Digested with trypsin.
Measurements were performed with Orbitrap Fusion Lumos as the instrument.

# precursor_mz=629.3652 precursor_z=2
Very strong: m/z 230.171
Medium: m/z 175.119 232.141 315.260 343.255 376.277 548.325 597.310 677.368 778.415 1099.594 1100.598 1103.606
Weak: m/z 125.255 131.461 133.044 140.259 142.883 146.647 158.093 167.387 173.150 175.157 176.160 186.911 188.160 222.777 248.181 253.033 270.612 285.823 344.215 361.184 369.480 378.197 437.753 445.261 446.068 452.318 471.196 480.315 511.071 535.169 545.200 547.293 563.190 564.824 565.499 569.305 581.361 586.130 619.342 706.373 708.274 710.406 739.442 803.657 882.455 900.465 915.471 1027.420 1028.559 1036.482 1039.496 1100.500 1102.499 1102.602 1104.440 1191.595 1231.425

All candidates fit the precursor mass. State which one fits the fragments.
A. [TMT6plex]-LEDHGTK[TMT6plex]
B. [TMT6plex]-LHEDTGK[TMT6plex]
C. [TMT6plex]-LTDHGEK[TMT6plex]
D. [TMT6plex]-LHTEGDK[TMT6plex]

D. Matched b and y ions per candidate: 4 for A, 6 for B, 4 for C and 10 for D.

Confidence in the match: 0.95
Explained peaks:
230.171	cleaved tag
315.260	a(1)
343.255	b(1)
376.277	y(1)
452.318	a(2)
480.315	b(2)
548.325	y(3)
581.361	b(3)
677.368	y(4)
710.406	b(4)
778.415	y(5)
882.455	b(6)
915.471	y(6)